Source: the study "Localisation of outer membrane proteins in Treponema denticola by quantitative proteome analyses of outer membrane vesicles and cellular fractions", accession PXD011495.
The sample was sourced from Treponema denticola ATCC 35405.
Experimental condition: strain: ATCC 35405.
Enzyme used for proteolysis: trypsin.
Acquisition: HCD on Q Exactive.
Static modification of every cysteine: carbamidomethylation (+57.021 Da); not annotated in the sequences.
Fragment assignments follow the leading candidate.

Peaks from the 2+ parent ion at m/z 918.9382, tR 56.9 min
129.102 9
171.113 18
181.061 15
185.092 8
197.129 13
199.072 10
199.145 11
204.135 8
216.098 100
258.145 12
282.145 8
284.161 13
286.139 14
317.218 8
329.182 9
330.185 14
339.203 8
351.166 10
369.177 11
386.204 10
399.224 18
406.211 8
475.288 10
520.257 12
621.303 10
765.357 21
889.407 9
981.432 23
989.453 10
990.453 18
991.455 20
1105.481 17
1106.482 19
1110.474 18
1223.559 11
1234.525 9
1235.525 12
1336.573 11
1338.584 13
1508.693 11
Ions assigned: 129.102 [y1-18], 171.113 [IG internal], 199.072 [b2-17], 216.098 [b2], 258.145 [y2-17], 286.139 [GLD internal], 329.182 [b3], 369.177 [b4-17], 386.204 [b4], 399.224 [IGLD internal], 406.211 [y3], 520.257 [y4], 621.303 [y5], 765.357 [y7], 981.432 [y9], 1110.474 [y10], 1223.559 [y11], 1338.584 [y12], 1508.693 [y14]
Proposed sequence: SQIGLDIESEGSTNMQK (confidence 0.99)
Modifications: none
Precursor mass error: +2.6 ppm
Intensity explained: 57%
Bonds covered: 11 of 16
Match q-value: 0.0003
Protein match: Glucose-6-phosphate isomerase (pgi, Q73K18)
Precursor neutral mass: 1835.862 Da